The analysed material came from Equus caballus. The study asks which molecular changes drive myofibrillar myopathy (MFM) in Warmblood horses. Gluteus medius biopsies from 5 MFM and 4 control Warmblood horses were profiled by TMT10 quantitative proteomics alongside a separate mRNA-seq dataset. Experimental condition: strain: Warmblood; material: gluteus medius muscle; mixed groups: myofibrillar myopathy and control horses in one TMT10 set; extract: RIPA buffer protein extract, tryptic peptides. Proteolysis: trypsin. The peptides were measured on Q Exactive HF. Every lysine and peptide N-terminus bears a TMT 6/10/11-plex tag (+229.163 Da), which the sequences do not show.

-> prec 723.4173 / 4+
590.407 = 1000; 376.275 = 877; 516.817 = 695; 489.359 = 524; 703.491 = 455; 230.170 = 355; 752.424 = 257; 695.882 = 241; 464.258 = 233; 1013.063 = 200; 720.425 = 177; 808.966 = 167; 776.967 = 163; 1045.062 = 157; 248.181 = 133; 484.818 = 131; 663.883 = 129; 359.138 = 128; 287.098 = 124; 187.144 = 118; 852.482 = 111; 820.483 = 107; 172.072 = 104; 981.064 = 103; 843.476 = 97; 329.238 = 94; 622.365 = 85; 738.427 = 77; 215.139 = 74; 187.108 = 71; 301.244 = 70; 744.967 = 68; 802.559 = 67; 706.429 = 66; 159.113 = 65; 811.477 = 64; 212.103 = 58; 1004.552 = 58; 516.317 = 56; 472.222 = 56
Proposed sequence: VAGM(ox)AKPNM(ox)IISVNGDVITIK
Chance of being right: 99%
Other candidates: none close
Calculated monoisotopic mass: 2889.6640 Da
Mass error: -8.3 ppm
Intensity explained: 77%
Backbone bonds with an ion: 12 of 20
Source protein: Fatty acid binding protein 4 (FABP4, A0A3Q2L425)
Location: 33-53
Organism: Equus caballus
Precursor neutral mass: 2889.640 Da
Labelled peaks:
590.407 = 1000 y3+; 376.275 = 877 y1+; 516.817 = 695 b6++; 489.359 = 524 y2+; 703.491 = 455 y4+; 230.170 = 355 cleaved tag; 752.424 = 257 b10++; 695.882 = 241 b9++; 464.258 = 233 ?; 1013.063 = 200 ?; 720.425 = 177 ?; 808.966 = 167 b11++; 776.967 = 163 ?; 1045.062 = 157 b16++; 248.181 = 133 ?; 484.818 = 131 ?; 663.883 = 129 ?; 359.138 = 128 internal-PNM(ox); 287.098 = 124 internal-NGD; 187.144 = 118 internal-IT-CO; 852.482 = 111 b12++; 820.483 = 107 ?; 172.072 = 104 internal-NG; 981.064 = 103 ?; 843.476 = 97 b12-H2O++; 329.238 = 94 b1+; 622.365 = 85 b8++; 738.427 = 77 ?; 215.139 = 74 internal-IT; 187.108 = 71 internal-SV; 301.244 = 70 a1+; 744.967 = 68 ?; 802.559 = 67 y5+; 706.429 = 66 ?; 159.113 = 65 internal-SV-CO; 811.477 = 64 ?; 212.103 = 58 internal-PN; 1004.552 = 58 ?; 516.317 = 56 ?; 472.222 = 56 internal-PNM(ox)I